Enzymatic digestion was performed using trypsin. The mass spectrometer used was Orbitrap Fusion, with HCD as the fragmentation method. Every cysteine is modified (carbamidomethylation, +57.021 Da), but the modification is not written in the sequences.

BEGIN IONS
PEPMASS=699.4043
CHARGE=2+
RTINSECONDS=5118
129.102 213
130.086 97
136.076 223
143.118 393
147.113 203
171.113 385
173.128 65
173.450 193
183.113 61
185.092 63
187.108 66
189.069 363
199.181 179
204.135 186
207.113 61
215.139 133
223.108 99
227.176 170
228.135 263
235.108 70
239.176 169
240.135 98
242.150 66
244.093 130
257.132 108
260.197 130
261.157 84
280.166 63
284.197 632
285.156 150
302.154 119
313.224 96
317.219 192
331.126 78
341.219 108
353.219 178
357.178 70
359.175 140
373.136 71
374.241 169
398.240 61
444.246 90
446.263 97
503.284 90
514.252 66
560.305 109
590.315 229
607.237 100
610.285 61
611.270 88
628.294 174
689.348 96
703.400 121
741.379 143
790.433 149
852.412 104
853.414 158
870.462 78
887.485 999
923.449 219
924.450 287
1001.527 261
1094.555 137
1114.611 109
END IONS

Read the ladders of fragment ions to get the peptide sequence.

The precursor at m/z 699.4043 with charge 2+ has a neutral mass of 1396.794 Da.

y ladder, read from the C-terminal end, beginning with water plus a proton (19.018):
y1 147.113: +128.095 = K
y2 260.197: +113.084 = L/I
y3 374.241: +114.044 = N
y4 503.284: +129.043 = E
y5 590.315: +87.031 = S
y6 703.400: +113.085 = L/I
y7 790.433: +87.033 = S
y8 887.485: +97.052 = P
y9 1001.527: +114.042 = N
y10 1114.611: +113.084 = L/I
Beyond the last y ion, up to the whole peptide (MH+): 283.19 = a stretch of undetermined residues

b-ion ladder, read starting at the N-terminus, from a single proton (1.007):
b2 171.113: +170.106 = a gap (could be A + V, or G + L/I, in either order)
b3 284.197: +113.084 = L/I

Sequence with mass gaps: [170.106]LLNPSLSENLK. Read L as L or I.

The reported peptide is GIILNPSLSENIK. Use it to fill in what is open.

- GI: calculated 170.106, observed 170.106
Total: 1396.793 Da calculated, 1396.794 Da from the precursor.

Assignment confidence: 0.99
Peak identities: 129.102 [y1-H2O+], 130.086 [y1-NH3+], 143.118 [a2+], 147.113 [y1+], 171.113 [b2+], 260.197 [y2+], 284.197 [b3+], 331.126 [int(SEN)], 341.219 [int(ILN)], 357.178 [int(ENI)], 374.241 [y3+], 444.246 [y8++], 503.284 [y4+], 514.252 [int(PSLSE)], 590.315 [y5+], 628.294 [int(PSLSEN)], 703.400 [y6+], 790.433 [y7+], 870.462 [y8-NH3+], 887.485 [y8+], 1001.527 [y9+], 1114.611 [y10+]